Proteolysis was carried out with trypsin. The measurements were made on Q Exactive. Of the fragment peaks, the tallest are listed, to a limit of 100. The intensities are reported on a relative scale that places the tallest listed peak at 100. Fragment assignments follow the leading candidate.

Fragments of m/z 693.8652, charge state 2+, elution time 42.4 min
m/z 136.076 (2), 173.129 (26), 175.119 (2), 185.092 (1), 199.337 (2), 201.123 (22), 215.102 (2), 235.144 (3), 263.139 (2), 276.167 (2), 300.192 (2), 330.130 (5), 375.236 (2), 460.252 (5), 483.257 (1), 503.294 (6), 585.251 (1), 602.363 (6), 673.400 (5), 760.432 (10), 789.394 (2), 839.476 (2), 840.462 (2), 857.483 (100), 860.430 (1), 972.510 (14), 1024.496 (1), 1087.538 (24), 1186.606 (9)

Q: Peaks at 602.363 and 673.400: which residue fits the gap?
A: The difference is 71.037, which corresponds to alanine (A), residue mass 71.037.

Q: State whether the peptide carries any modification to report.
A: The answer is no.

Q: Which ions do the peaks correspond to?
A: 173.129 a2; 175.119 y1; 185.092 int. PS; 201.123 b2; 215.102 int. VD; 276.167 y2; 300.192 b3; 330.130 int. VDD; 375.236 y3; 483.257 int. PSAVQ; 503.294 y4; 602.363 y5; 673.400 y6; 760.432 y7; 839.476 y8-H2O; 840.462 y8-NH3; 857.483 y8; 972.510 y9; 1087.538 y10; 1186.606 y11

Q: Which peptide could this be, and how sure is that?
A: SLVDDPSAVQVTR (very strong, 99%)